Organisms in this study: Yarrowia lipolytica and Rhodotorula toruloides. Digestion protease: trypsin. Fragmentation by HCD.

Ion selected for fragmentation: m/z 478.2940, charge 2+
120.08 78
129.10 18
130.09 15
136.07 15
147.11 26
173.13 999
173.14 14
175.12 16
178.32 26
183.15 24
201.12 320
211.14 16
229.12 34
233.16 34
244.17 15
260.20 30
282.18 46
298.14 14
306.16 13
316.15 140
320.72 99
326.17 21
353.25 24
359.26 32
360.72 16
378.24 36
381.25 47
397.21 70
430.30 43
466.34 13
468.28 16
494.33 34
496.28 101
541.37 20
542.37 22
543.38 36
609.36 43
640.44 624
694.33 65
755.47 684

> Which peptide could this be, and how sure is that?
1. SLDPLAVLK | 0.99

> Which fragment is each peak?
y1-H2O at 129.10; y1-NH3 at 130.09; y1 at 147.11; a2 at 173.13; PL-CO internal at 183.15; b2 at 201.12; PL internal at 211.14; LD internal at 229.12; y2 at 260.20; PLA internal at 282.18; b3-H2O at 298.14; b3 at 316.15; y6^2 at 320.72; LDP internal at 326.17; y3 at 359.26; y7^2 at 378.24; PLAV internal at 381.25; DPLA internal at 397.21; y4 at 430.30; PLAVL internal at 494.33; y5 at 543.38; y6 at 640.44; y7 at 755.47